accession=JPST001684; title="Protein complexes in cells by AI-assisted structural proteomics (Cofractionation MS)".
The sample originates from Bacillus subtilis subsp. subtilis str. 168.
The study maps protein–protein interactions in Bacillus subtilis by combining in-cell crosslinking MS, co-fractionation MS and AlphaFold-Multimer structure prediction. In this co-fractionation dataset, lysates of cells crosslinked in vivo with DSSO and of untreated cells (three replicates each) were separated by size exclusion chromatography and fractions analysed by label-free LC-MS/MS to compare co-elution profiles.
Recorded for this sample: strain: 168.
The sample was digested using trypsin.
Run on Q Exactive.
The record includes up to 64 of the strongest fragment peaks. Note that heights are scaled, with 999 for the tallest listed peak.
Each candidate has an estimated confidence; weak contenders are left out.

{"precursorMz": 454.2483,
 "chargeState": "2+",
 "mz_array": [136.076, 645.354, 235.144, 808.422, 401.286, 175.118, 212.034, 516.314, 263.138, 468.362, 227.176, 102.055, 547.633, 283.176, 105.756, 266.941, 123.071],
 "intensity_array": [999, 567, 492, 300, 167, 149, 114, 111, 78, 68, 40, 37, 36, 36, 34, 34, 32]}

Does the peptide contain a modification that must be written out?
No, nothing to report.

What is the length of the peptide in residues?
It has 7 residues.

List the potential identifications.
1. VYEDLIR 0.99

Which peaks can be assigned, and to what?
136.076: imm Y; 645.354: y(5); 235.144: a(2); 808.422: y(6); 401.286: y(3); 175.118: y(1); 516.314: y(4); 263.138: b(2); 227.176: int LI; 102.055: imm E

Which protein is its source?
Glucosamine-6-phosphate deaminase 2 (gamA, O31458), residues 115 to 121.

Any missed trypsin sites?
No site was missed.